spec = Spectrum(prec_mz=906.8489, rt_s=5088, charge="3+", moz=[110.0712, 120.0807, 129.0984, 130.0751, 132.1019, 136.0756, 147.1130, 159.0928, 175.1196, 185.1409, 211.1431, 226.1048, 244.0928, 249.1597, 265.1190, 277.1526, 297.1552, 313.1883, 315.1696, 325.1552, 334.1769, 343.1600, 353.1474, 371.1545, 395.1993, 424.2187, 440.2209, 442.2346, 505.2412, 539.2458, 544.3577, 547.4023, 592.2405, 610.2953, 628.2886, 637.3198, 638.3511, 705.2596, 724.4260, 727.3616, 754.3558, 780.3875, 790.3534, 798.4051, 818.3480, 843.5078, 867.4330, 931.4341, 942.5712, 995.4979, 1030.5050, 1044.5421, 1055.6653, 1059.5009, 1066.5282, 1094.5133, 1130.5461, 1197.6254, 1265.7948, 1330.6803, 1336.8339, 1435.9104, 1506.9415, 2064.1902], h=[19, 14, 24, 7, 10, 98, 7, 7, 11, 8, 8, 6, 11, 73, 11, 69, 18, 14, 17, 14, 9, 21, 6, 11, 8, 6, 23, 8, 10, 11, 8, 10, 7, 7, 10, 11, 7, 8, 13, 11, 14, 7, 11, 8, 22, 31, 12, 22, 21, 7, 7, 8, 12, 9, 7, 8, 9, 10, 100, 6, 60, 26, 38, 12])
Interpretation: EGGVVLTPDGTSVAVAPLLVGIEAGLKR, highly likely, 90%
Modified residues: none
Monoisotopic mass: 2717.5327 Da
Mass error: -2.9 ppm
Matched intensity: 37%
Cleavages seen: 12 of 27
Precursor neutral mass: 2717.525 Da
Fragment annotation:
175.1196,y1 +R
544.3577,y5
843.5078,y8 +GIE
942.5712,y9 +V
1055.6653,y10 +L
1265.7948,y12 +PL
1336.8339,y13 +A
1435.9104,y14 +V
1506.9415,y15 +A
244.0928,b3 +EGG
343.1600,b4 +V
442.2346,b5 +V
325.1552,b4-H2O
424.2187,b5-H2O
638.3511,b7-H2O
315.1696,a4
313.1883,int GGVV
371.1545,int TPDG

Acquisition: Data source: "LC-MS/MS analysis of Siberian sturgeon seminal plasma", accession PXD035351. In terms of species, the sample is from Acipenser baerii. Sample details: material: seminal plasma; treatment: LH-RH injection. The sample was digested using trypsin. Tandem mass spectra were obtained on Orbitrap Exploris 480.